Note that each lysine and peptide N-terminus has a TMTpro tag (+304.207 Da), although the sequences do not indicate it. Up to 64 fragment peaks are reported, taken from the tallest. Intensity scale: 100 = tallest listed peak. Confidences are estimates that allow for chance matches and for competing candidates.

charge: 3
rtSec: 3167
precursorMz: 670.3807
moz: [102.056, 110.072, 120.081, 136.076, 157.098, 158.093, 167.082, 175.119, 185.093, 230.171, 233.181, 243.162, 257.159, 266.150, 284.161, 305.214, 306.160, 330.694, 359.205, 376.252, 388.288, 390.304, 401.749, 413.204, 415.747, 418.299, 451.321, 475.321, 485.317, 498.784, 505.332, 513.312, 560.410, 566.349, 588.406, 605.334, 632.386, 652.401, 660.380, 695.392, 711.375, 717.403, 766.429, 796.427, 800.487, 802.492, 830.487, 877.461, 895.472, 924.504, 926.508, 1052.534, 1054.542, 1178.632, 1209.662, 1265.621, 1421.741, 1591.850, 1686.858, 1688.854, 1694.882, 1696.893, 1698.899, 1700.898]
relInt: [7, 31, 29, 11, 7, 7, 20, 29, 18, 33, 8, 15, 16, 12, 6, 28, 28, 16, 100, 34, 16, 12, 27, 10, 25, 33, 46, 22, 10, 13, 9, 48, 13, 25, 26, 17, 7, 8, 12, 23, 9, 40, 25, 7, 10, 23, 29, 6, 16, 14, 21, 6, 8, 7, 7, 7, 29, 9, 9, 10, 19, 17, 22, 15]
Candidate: AHFGLPSVEAEDK isolated at M+1
P(correct): 90%
Modifications: only the fixed ones
Calculated mass: 2007.0922 Da
Measured neutral mass: 2008.120 Da (M+1 peak)
Peak identities: y1 451.321, y2 566.349, y3 695.392, y4 766.429, y5 895.472, y8 1178.632, b1 376.252, b2 513.312, b2^2 257.159, b3 660.380, b3^2 330.694, b4 717.403, b4^2 359.205, b5 830.487, b5^2 415.747, y5-H2O 877.461, b7-H2O^2 498.784, a2 485.317, a3 632.386, a5 802.492, internal PS-CO 157.098, internal PS-H2O 167.082, internal PS 185.093, internal PSV-H2O 266.150, internal PSV 284.161, internal PSVE 413.204, Imm-E 102.056, Imm-H 110.072, Imm-F 120.081, whole tag 305.214
Likely co-fragmented peptide: LGLPDENKVEMR, charge 3, m/z 670.38; its peaks: y1 175.119, y2 306.160, b2 475.321, b3 588.406, b5 800.487, y7 1209.662, y9 1421.741, y11 1591.850

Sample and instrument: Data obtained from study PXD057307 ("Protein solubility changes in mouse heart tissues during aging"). Species of origin: Mus musculus. Digested with trypsin. Instrument: Q Exactive HF; fragmentation: HCD.